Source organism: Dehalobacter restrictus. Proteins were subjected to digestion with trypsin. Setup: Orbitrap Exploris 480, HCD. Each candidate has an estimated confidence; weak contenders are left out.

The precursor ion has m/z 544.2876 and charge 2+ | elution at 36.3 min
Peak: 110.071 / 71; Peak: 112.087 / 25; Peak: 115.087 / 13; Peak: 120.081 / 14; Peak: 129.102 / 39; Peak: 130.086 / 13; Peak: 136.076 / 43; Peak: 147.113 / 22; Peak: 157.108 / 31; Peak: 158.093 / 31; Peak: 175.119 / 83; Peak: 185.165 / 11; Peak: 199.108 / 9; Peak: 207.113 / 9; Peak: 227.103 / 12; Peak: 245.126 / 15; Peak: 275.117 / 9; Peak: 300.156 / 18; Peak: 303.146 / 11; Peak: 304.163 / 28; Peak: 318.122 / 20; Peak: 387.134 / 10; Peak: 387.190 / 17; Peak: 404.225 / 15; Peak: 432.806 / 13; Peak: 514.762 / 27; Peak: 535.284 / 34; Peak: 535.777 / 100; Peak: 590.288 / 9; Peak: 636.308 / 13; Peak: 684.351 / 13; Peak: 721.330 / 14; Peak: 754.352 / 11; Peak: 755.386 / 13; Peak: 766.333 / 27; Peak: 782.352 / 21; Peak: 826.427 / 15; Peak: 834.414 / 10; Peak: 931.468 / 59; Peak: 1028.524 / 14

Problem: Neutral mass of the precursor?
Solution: Take the m/z, subtract 1.00728, multiply what remains by 2, and you get 1086.561 Da.

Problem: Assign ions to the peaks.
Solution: 175.119 y(1), 404.225 y(4), 590.288 y(6), 721.330 y(7), 834.414 y(8), 931.468 y(9), 684.351 b(6), 755.386 b(7), 826.427 b(8), 157.108 y(1)-H2O, 158.093 y(1)-NH3, 245.126 y(2)-NH3, 535.284 parent-H2O²⁺, 535.777 parent-NH3²⁺, 112.087 immonium R-NH3

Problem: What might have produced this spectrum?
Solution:
1. RPLMGEAASR | 0.99

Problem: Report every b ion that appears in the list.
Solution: b6, b7 and b8.